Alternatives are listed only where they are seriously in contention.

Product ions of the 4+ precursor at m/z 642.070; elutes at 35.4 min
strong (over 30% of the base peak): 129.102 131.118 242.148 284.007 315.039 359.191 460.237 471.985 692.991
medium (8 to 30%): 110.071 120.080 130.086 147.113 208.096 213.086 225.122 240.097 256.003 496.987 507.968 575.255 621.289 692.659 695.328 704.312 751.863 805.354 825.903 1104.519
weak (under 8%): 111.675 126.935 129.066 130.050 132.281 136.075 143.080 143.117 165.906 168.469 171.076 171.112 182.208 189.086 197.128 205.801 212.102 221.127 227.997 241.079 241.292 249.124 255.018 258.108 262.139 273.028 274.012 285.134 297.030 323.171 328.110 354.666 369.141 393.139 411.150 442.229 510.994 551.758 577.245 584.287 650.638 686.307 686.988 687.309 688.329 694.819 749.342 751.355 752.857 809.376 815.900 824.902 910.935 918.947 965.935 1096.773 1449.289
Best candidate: TKLQQESTFLFHGNKTEDTPDK isolated at M+1 - 90%
PTMs: none; Monoisotopic mass: 2563.2554 Da; Cleavages seen: 12 of 21; Source protein: Nuclear pore complex protein Nup50 (NUP50, Q9UKX7); Organism: Homo sapiens; Observed mass: 2564.251 Da (M+1 peak)
Explained peaks:
147.113,y1
262.139,y2
359.191,y3
460.237,y4
704.312,y6
805.354,y7
1104.519,y10
621.289,y11++
694.819,y12++
751.355,y13++
824.902,y14++
918.947,y16++
129.102,y1-H2O
130.086,y1-NH3
442.229,y4-H2O
686.307,y6-H2O
815.900,y14-H2O++
110.071,immonium H
120.080,immonium F
687.309,y6-H2O M+1
751.863,y13++ M+1

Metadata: The sample material stems from Homo sapiens. Fragmentation: HCD.